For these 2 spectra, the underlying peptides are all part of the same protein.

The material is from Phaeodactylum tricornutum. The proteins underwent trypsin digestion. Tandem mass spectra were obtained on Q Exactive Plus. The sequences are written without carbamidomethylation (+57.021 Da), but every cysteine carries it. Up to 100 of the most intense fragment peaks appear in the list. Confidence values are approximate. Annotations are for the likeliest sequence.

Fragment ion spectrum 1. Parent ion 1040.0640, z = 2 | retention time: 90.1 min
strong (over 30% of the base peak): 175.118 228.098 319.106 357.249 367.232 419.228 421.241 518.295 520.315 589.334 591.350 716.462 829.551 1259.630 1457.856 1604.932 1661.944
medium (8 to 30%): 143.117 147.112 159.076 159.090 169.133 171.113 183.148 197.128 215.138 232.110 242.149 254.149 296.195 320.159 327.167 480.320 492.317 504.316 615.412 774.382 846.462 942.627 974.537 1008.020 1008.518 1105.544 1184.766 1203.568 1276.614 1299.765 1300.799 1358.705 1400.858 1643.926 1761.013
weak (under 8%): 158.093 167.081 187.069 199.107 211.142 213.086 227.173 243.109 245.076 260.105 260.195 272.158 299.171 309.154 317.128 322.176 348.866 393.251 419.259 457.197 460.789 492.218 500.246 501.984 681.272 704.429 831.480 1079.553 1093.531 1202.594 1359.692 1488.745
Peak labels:
  175.118 y1 +R
  615.412 y5
  716.462 y6 +T
  829.551 y7 +L
  942.627 y8 +L
  1184.766 y10 +EL
  1299.765 y11 +D
  1400.858 y12 +T
  1457.856 y13 +G
  1604.932 y14 +F
  1661.944 y15 +G
  831.480 y15++
  1761.013 y16 +V
  159.076 b2 +SA
  319.106 b3 +C
  158.093 y1-NH3
  1643.926 y15-H2O
  317.128 int CVG
Putative peptide: SACVGFGTDELLLTTLLIR (near certain, 99%)

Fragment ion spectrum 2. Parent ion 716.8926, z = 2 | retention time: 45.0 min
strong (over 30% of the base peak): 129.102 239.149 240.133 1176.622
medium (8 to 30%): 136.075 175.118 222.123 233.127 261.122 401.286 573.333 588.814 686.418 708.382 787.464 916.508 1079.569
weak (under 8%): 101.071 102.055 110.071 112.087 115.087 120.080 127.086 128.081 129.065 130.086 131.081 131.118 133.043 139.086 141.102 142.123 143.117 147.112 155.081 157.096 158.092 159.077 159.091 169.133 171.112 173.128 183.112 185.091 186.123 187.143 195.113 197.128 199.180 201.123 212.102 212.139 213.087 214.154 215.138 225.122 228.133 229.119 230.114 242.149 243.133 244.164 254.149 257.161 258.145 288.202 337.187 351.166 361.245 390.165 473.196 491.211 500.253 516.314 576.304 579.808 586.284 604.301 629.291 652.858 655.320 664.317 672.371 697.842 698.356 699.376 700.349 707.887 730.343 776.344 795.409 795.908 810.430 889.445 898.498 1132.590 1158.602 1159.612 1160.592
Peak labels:
  175.118 y1 +R
  288.202 y2 +I
  401.286 y3 +L
  516.314 y4 +D
  573.333 y5 +G
  686.418 y6 +I
  787.464 y7 +T
  916.508 y8 +E
  1079.569 y9 +Y
  1176.622 y10 +P
  588.814 y10++
  652.858 y11++ +K
  257.161 b2 +QK
  158.092 y1-NH3
  898.498 y8-H2O
  1158.602 y10-H2O
  579.808 y10-H2O++
  239.149 b2-H2O
  240.133 b2-NH3
  337.187 b3-NH3
  500.253 b4-NH3
  629.291 b5-NH3
  730.343 b6-NH3
  101.071 a1
  707.887 prec-H2O++
  708.382 prec-NH3++
  143.117 int IG-CO
  171.112 int IG
  187.143 int TI-CO
  197.128 int TI-H2O
  201.123 int DL-CO
  215.138 int TI
  229.119 int DL
  233.127 int PY-CO
  261.122 int PY
  390.165 int PYE
  491.211 int PYET
  102.055 E immonium
  112.087 R-NH3 immonium
  136.075 Y immonium
  1159.612 y10-H2O isotope
Putative peptide: QKPYETIGDLIR (near certain, 99%)

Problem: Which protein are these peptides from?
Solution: Annexin (PTTT1_LOCUS43876, A0A8J9TVY7).

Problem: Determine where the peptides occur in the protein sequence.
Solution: QKPYETIGDLIR (255-266), SACVGFGTDELLLTTLLIR (267-285).

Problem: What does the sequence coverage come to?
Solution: The peptides include 31 of the 333 residues of the protein (9%).